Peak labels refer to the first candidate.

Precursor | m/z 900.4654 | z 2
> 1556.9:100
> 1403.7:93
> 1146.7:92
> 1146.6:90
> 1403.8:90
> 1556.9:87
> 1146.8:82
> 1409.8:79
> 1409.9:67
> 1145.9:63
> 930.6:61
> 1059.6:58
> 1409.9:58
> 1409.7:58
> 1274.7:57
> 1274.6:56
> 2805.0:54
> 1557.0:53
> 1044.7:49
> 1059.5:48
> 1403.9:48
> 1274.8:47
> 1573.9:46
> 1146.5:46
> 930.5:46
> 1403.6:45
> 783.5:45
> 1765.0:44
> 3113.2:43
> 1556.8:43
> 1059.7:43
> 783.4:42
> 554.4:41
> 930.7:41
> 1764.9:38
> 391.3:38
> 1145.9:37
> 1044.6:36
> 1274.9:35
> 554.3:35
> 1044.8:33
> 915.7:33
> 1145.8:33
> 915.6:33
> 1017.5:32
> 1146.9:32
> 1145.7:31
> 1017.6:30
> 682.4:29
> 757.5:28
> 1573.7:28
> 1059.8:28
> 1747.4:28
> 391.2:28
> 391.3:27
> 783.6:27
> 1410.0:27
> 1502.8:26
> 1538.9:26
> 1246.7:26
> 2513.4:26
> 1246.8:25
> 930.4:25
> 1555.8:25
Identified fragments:
391.3: y3
554.4: y4
682.4: y5
783.5: y6
930.6: y7
1059.6: y8
1146.7: y9
1274.7: y10
1403.7: y11
1502.8: y12
1573.9: y13
1017.5: b9
1246.7: b11
1409.8: b12
1556.9: b13
1555.8: y13-H2O
1538.9: b13-H2O
Best candidate: IIAVEQSEFTQYFPK (confidence 99%)
Modifications: none; Monoisotopic mass: 1798.9142 Da; Mass error: +1.2 ppm; Matched intensity: 30%; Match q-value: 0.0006; Order taken from the database: P14-K15

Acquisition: Organisms in this study: Mycoplasmoides genitalium G37 and Mycoplasma mycoides subsp. capri str. GM12. Sample details: strain: JCVI-Syn3A; material: membrane-enriched cell fraction; genotype: synthetic minimal genome; medium: SP4 medium with 3 mg/mL maltose; time: stationary phase; extract: trypsin/Lys-C digest, C18 cleanup. The protease used was trypsin. Instrument used: LTQ Orbitrap Velos Pro. MS2 resolution: low (0.5 m/z tolerance).